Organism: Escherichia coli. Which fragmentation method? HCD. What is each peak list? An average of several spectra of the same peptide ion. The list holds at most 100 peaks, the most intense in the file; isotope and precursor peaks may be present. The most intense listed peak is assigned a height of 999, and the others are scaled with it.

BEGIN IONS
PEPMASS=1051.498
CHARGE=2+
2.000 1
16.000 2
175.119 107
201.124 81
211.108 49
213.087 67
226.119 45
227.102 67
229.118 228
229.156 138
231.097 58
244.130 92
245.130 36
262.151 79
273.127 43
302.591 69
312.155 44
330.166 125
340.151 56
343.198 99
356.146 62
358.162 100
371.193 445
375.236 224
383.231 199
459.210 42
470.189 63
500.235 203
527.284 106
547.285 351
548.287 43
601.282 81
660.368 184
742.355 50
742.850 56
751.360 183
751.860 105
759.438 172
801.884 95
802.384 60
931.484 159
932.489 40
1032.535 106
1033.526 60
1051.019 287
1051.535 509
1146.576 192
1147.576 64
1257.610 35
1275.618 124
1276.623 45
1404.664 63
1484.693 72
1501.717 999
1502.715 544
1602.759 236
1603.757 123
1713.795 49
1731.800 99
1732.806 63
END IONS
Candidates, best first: {"(carb)-VEVETPEENTGDVIGDLSR": "99%"}
Formula: C86H140N24O37; Intensity explained: 83%; Bond coverage: 14 of 18; Protein: Elongation factor G (fusA, P0A6M8); Protein's organism: Escherichia coli; Stretches of unproven order: V1-V3, G11-D12, G15-D16
Labelled peaks: y(14) 1501.72 | y(14) isotope 1502.72 | b(3) 371.19 | y(5) 547.29 | y(15) 1602.76 | internal EV 229.12 | y(3) 375.24 | b(4) 500.24 | y(11) 1146.58 | y(6) 660.37 | y(14) 2+ 751.36 | y(7) 759.44 | y(9) 931.48 | internal VET 330.17 | y(12) 1275.62 | y(15) isotope 1603.76 | y(1) 175.12 | y(10) 1032.54 | y(14) 2+ isotope 751.86 | internal EVE 358.16 | a(3) 343.20 | y(16) 1731.80 | y(15) 2+ 801.88 | a(2) 244.13 | b(5) 601.28 | internal LS 201.12 | y(2) 262.15 | y(14)-NH3 1484.69 | internal ET-H2O 213.09 | internal PE 227.10 | y(11) isotope 1147.58 | y(13) 1404.66 | y(16) isotope 1732.81 | internal PEEN 470.19 | internal PEE 356.15 | y(15) 2+ isotope 802.38 | y(10) isotope 1033.53 | internal ET 231.10 | y(14)-NH3 2+ 742.85 | internal EVE-H2O 340.15 | y(14)-H2O 2+ 742.36 | y(16)-H2O 1713.80 | internal EV-H2O 211.11 | y(12) isotope 1276.62 | internal VET-H2O 312.16 | y(5) isotope 548.29 | internal EVET 459.21 | y(9) isotope 932.49 | a(2) isotope 245.13 | y(12)-H2O 1257.61